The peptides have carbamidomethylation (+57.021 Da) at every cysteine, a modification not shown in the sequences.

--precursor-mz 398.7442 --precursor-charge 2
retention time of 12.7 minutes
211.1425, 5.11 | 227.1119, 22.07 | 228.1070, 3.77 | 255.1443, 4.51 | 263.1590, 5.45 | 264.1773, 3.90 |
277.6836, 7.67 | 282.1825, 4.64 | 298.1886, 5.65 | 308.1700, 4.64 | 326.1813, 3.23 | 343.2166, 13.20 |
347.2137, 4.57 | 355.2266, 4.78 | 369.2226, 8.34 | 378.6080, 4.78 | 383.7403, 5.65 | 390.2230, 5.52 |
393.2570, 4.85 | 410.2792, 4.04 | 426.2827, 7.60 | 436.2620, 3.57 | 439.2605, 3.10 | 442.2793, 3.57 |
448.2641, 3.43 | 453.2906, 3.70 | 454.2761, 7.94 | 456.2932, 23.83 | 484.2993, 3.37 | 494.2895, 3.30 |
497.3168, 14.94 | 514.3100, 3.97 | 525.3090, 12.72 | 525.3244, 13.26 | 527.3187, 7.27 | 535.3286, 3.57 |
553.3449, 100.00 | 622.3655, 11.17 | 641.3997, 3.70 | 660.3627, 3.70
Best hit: SRPLAPR (prob. 99%)
Mods: none
Molecular formula: C34H61N13O9
Calculated monoisotopic mass: 795.4715 Da
Explained intensity: 64%
Bond coverage: 6 of 6
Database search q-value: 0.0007
From protein: DNA polymerase III subunit epsilon (dnaQ, A0A0H3C3K6)
Location: 198-204
Taxon: Caulobacter vibrioides
Order taken from the database: none
Peak identities: 456.29 y4, 553.34 y5, 355.23 y6++, 454.28 b4, 525.31 b5, 263.16 b5++, 622.37 b6, 255.14 y2-NH3, 326.18 y3-NH3, 439.26 y4-NH3, 227.11 b2-NH3, 436.26 b4-H2O, 426.28 a4, 497.32 a5, 211.14 int. PL, 282.18 int. PLA

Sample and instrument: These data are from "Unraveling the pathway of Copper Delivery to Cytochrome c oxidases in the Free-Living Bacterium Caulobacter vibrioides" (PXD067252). Sample organism: Caulobacter vibrioides NA1000. Conditions of this sample: strain: NA1000; material: whole cells. Digestion enzyme: trypsin. Instrument used: timsTOF Pro.